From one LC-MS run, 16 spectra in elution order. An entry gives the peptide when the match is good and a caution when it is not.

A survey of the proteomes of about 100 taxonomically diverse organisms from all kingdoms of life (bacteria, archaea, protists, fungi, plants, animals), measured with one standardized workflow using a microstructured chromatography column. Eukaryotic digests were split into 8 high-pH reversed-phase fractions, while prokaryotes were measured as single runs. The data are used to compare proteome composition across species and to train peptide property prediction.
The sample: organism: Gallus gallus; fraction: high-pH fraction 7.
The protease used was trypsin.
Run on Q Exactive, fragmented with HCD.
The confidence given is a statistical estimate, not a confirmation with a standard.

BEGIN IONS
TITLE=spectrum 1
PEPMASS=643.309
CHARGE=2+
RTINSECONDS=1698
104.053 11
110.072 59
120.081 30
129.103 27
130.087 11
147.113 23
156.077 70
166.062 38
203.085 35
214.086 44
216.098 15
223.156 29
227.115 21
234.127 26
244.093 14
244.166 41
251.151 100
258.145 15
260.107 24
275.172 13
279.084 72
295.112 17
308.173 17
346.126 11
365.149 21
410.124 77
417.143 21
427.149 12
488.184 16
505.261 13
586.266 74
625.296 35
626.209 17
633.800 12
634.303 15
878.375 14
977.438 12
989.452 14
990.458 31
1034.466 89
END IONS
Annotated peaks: 147.113 = y1 +K, 275.172 = y2 +Q, 505.261 = y4 +TE, 634.303 = y5 +E, 878.375 = y7 +DE, 977.438 = y8 +V, 1034.466 = y9 +G, 586.266 = y10++ +H, 251.151 = b2 +LH, 308.173 = b3 +G, 129.103 = y1-H2O, 130.087 = y1-NH3, 258.145 = y2-NH3, 223.156 = a2, 633.800 = parent-H2O++, 110.072 = immonium H
Matches:
  LHGVDEETEQK as its M+1 isotope (0.99)
Calculated mass: 1283.5994 Da
Measured neutral mass: 1284.603 Da (M+1 peak)

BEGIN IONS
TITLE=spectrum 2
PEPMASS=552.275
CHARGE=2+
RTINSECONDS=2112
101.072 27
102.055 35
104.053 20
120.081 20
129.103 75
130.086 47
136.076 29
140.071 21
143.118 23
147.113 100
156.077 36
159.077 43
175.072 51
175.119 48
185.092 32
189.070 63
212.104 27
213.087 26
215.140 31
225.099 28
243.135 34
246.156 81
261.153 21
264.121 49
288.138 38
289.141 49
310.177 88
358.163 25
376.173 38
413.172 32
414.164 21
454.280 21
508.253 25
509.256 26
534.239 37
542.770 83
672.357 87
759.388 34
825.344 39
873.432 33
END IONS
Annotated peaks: 147.113 = y1 +K, 672.357 = y6, 759.388 = y7 +S, 873.432 = y8 +N, 129.103 = y1-H2O, 130.086 = y1-NH3, 212.104 = b2-H2O, 213.087 = b2-NH3, 413.172 = b4-H2O, 414.164 = b4-NH3, 825.344 = b8-H2O, 101.072 = a1, 542.770 = parent-H2O++, 102.055 = immonium E
Matches:
  QTNSPDEAIK as its M+1 isotope (0.90)
Calculated mass: 1101.5302 Da
Measured neutral mass: 1102.535 Da (M+1 peak)

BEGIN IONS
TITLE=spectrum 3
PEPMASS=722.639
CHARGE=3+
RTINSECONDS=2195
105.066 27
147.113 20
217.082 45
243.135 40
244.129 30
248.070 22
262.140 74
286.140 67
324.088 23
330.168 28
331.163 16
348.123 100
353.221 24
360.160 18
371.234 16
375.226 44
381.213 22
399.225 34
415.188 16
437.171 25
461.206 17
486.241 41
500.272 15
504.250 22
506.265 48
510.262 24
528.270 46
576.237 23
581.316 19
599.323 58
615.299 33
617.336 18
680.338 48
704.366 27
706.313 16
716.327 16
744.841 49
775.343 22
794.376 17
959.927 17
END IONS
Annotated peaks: 147.113 = y1 +K, 775.343 = y6, 716.327 = y12++, 744.841 = y13++ +G, 794.376 = y14++ +V, 959.927 = y17++ +DDT, 248.070 = b2 +SC(cam)
Matches:
  SC(cam)DDTVGPEGSK(cam)TPC(cam)QDQK (0.30)
Measured neutral mass: 2164.895 Da

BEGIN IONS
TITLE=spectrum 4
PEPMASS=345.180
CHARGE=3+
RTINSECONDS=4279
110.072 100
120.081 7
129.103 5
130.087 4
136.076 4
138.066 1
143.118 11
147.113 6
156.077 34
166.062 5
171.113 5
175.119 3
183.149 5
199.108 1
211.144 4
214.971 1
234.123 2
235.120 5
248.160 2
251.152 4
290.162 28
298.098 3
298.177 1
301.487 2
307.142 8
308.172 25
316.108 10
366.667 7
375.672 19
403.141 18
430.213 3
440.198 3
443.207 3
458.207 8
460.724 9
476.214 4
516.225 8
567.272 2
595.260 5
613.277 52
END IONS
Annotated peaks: 156.077 = y1 +H, 316.108 = y2 +C(cam), 403.141 = y3 +S, 516.225 = y4 +L, 613.277 = y5 +P, 307.142 = y5++, 375.672 = y6++ +H, 460.724 = y8++ +GI, 171.113 = b2 +LG, 138.066 = y1-H2O, 298.098 = y2-H2O, 366.667 = y6-H2O++, 143.118 = a2, 183.149 = PL-CO internal, 211.144 = PL internal, 235.120 = HP internal, 251.152 = IH internal, 298.177 = PLS internal, 308.172 = GIH internal, 458.207 = PLSC(cam) internal, 110.072 = immonium H
Matches:
  LGIHPLSC(cam)H (0.99)
Calculated mass: 1032.5175 Da
Measured neutral mass: 1032.518 Da

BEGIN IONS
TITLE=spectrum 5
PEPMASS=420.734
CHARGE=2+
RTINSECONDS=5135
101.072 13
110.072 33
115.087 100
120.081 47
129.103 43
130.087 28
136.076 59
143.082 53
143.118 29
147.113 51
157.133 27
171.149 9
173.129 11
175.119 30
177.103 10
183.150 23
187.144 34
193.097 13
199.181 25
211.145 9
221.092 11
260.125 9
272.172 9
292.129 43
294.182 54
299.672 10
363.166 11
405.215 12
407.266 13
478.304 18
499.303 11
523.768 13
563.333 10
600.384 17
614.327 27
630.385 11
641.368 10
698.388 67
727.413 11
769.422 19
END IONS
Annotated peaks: 147.113 = y1 +K, 294.182 = y2 +F, 407.266 = y3 +I, 478.304 = y4 +A, 641.368 = y5 +Y, 698.388 = y6 +G, 769.422 = y7 +A, 143.082 = b2 +AA, 363.166 = b4 +GY, 129.103 = y1-H2O, 130.087 = y1-NH3, 115.087 = a2, 193.097 = GY-CO internal, 221.092 = GY internal, 292.129 = AGY internal, 405.215 = GYAI internal, 120.081 = immonium F, 136.076 = immonium Y
Matches:
  AAGYAIFK (0.99)
Calculated mass: 839.4541 Da
Measured neutral mass: 839.453 Da

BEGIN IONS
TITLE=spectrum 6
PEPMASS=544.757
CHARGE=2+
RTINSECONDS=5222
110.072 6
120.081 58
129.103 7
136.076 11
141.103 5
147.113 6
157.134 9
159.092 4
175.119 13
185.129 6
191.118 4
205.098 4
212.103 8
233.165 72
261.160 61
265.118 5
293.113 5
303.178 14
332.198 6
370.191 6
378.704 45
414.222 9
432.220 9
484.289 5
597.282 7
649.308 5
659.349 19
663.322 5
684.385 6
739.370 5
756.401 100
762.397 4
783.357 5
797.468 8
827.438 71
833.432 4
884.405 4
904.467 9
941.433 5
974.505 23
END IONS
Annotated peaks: 147.113 = y1 +K, 597.282 = y5, 783.357 = y6 +W, 884.405 = y7 +T, 941.433 = y8 +G, 205.098 = b2 +FG, 129.103 = y1-H2O, 120.081 = immonium F, 136.076 = immonium Y, 159.092 = immonium W
Matches:
  FGTWTDYAK (0.75)
Measured neutral mass: 1087.499 Da

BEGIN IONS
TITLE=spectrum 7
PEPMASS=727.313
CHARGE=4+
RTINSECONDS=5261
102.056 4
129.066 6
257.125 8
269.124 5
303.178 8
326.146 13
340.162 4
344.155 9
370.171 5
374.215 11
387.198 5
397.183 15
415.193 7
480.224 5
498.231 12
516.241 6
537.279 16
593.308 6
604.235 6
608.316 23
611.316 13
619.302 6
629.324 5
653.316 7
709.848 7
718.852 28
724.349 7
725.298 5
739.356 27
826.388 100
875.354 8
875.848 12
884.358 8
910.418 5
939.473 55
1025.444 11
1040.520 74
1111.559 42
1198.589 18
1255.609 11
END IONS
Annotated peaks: 653.316 = y5, 724.349 = y6 +A, 910.418 = y8 +DA, 1025.444 = y9 +D, 884.358 = b16++, 604.235 = b11-NH3++, 725.298 = b13-NH3++, 875.354 = b16-H2O++, 875.848 = b16-NH3++, 102.056 = immonium E
Matches:
  QHAGDEREDGELEDGEIDDAAYEDVK as its M+1 isotope (0.60)
Measured neutral mass: 2905.223 Da (M+1 peak)

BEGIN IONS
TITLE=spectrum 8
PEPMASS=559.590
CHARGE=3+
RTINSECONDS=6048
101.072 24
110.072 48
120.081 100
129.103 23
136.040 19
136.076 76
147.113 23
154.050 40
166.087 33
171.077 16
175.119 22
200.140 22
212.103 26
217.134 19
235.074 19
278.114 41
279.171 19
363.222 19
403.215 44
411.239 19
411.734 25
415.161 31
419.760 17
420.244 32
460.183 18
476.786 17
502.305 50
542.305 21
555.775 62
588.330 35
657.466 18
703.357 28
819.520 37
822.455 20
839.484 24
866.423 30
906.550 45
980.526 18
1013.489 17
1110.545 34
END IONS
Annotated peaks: 175.119 = y1 +R, 403.215 = y3 +PM, 588.330 = y4 +K(cam), 703.357 = y5 +D, 866.423 = y6 +Y, 1013.489 = y7 +F, 1110.545 = y8 +P, 555.775 = y8++, 235.074 = b2 +SM(ox), 171.077 = b2-CH4SO, 101.072 = immonium Q, 120.081 = immonium F, 136.076 = immonium Y
Matches:
  SM(ox)QGFPFYDK(cam)PMR (0.75)
Measured neutral mass: 1675.748 Da

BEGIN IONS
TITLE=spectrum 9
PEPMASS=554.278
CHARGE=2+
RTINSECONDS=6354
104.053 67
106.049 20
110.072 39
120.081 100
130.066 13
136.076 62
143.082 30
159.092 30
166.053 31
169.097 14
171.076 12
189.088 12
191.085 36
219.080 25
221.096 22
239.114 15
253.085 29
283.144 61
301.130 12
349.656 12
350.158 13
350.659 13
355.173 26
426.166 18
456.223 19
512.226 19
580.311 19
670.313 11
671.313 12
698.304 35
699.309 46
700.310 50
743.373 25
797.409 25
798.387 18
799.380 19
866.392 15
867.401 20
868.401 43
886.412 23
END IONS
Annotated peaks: 355.173 = y3 +HQA, 456.223 = y4 +T, 797.409 = y7 +DLI, 426.166 = b3 +FYD, 283.144 = a2, 110.072 = immonium H, 120.081 = immonium F, 136.076 = immonium Y
Matches:
  FYDLITHQA (0.65)
Measured neutral mass: 1106.541 Da

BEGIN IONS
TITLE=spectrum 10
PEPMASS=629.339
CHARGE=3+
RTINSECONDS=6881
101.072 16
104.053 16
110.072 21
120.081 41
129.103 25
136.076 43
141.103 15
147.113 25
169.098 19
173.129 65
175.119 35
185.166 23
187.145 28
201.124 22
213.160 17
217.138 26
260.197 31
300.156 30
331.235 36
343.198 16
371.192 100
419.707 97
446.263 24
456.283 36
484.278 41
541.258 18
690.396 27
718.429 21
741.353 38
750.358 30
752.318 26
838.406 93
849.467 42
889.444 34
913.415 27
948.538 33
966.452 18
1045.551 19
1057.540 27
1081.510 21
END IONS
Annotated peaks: 175.119 = y1 +R, 741.353 = y6, 838.406 = y7 +P, 419.707 = y7++, 718.429 = b7, 849.467 = b8 +M, 948.538 = b9 +V, 101.072 = immonium Q, 104.053 = immonium M, 110.072 = immonium H
Matches:
  VPVHTLAMVVPPQEPDR as its M+1 isotope (0.90)
Calculated mass: 1883.9928 Da
Measured neutral mass: 1884.995 Da (M+1 peak)

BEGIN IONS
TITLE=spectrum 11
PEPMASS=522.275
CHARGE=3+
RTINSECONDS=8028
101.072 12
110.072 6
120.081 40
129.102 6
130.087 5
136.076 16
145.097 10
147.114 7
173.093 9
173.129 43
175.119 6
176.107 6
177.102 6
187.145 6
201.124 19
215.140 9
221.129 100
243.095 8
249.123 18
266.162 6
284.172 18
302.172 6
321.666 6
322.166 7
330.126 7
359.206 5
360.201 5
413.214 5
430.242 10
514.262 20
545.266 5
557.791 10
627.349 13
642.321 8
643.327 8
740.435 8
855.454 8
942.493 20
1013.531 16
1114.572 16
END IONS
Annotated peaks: 147.114 = y1 +K, 284.172 = y2 +H, 413.214 = y3 +E, 514.262 = y4 +T, 627.349 = y5 +L, 740.435 = y6 +L, 855.454 = y7 +D, 942.493 = y8 +S, 1013.531 = y9 +A, 1114.572 = y10 +T, 557.791 = y10++, 249.123 = b2 +TF, 129.102 = y1-H2O, 130.087 = y1-NH3, 266.162 = y2-H2O, 221.129 = a2, 145.097 = TA-CO internal, 173.093 = TA internal, 173.129 = SL-CO internal, 187.145 = LT-CO internal, 201.124 = SL internal, 215.140 = LT internal, 302.172 = SLT internal, 110.072 = immonium H, 120.081 = immonium F
Matches:
  TFSLTASDLLTEHK as its M+2 isotope (0.99)
Calculated mass: 1561.7988 Da
Measured neutral mass: 1563.803 Da (M+2 peak)

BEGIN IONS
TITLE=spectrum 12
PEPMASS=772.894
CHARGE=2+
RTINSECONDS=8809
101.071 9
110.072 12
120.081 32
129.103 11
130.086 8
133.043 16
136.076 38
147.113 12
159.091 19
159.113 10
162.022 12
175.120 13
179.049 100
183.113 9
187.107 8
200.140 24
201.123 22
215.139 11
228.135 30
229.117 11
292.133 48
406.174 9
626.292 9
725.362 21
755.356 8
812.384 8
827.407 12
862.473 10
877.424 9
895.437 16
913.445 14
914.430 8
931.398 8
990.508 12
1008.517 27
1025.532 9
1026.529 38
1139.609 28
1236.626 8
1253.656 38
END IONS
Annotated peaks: 179.049 = y1 +C(cam), 292.133 = y2 +I, 406.174 = y3 +N, 229.117 = b2 +EV, 626.292 = b5 +YPH, 725.362 = b6 +V, 812.384 = b7 +S, 913.445 = b8 +T, 1026.529 = b9 +I, 1139.609 = b10 +I, 1253.656 = b11 +N, 895.437 = b8-H2O, 1008.517 = b9-H2O, 1236.626 = b11-NH3, 201.123 = a2, 159.113 = VS-CO internal, 187.107 = VS internal, 200.140 = IN-CO internal, 215.139 = TI internal, 228.135 = IN internal, 110.072 = immonium H, 133.043 = immonium C(cam), 136.076 = immonium Y
Matches:
  EVYPHVSTIINIC(cam) (0.99)
Calculated mass: 1543.7705 Da
Measured neutral mass: 1543.773 Da

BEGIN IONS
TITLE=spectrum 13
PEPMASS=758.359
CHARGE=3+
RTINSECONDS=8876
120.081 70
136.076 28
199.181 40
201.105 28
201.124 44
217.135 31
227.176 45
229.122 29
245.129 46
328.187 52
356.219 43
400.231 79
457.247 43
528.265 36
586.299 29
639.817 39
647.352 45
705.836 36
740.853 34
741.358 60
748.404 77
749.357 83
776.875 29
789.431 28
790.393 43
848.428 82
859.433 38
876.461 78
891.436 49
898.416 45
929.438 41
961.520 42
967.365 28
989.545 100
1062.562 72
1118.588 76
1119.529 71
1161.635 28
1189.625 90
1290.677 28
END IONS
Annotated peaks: 789.431 = y8, 967.365 = b9, 457.247 = y5-NH3, 229.122 = y5-NH3++, 120.081 = immonium F
Matches:
  ETHNADSPDFQLQAMIQAAGK as its M+1 isotope (0.50)
Measured neutral mass: 2272.055 Da (M+1 peak)

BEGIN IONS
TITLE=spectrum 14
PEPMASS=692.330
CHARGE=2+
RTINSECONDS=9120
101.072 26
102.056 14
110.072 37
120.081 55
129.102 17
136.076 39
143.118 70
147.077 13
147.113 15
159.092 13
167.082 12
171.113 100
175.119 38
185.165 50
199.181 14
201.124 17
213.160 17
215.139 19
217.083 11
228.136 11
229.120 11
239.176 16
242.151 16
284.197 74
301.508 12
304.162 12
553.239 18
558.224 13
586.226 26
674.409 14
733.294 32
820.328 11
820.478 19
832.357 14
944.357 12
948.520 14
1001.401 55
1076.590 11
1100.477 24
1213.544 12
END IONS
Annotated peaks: 553.239 = y4, 1001.401 = y8, 1100.477 = y9 +V, 1213.544 = y10 +L, 171.113 = b2 +AV, 284.197 = b3 +L, 143.118 = a2, 185.165 = VL-CO internal, 213.160 = VL internal, 102.056 = immonium E, 110.072 = immonium H, 120.081 = immonium F, 136.076 = immonium Y
Matches:
  AVLVGFDEHFSY (0.65)
Measured neutral mass: 1382.645 Da

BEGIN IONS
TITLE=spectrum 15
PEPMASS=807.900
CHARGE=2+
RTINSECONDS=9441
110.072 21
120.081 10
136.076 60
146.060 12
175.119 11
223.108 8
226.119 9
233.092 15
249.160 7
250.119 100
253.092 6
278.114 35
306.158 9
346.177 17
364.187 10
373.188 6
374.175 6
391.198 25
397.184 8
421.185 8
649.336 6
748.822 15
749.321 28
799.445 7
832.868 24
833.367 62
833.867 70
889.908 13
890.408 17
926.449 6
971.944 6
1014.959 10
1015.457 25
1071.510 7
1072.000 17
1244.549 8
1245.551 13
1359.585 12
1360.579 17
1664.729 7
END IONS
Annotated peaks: 397.184 = y4, 346.177 = b3 +TPF, 110.072 = immonium H, 120.081 = immonium F
Matches:
  TPFGAAGGDFLALPHGS (0.50)
  RESGVAKANYMTMR as its M+1 isotope (0.20)
The fragments do not clearly separate these candidates.
Measured neutral mass: 1613.785 Da

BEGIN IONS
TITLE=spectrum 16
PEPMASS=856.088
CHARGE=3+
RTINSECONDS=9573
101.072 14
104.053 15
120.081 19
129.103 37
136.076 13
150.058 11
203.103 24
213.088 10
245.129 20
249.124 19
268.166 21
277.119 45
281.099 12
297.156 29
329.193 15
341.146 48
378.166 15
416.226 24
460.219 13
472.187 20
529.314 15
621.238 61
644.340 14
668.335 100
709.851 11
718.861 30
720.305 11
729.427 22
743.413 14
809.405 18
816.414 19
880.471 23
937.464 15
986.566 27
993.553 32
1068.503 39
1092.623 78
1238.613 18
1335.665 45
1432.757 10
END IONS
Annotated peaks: 329.193 = y3 +PGR, 416.226 = y4 +S, 529.314 = y5 +L, 729.427 = y7 +SL, 986.566 = y10 +GSL, 268.166 = b3-H2O, 101.072 = immonium Q, 104.053 = immonium M, 136.076 = immonium Y
Matches:
  LTAYSPDNQSSMN(deam)AVGSLSLLSPGR (0.30)
  LTAYSPDN(deam)QSSMNAVGSLSLLSPGR (0.20)
  LTAYSPDNQ(deam)SSMNAVGSLSLLSPGR (0.05)
Measured neutral mass: 2565.242 Da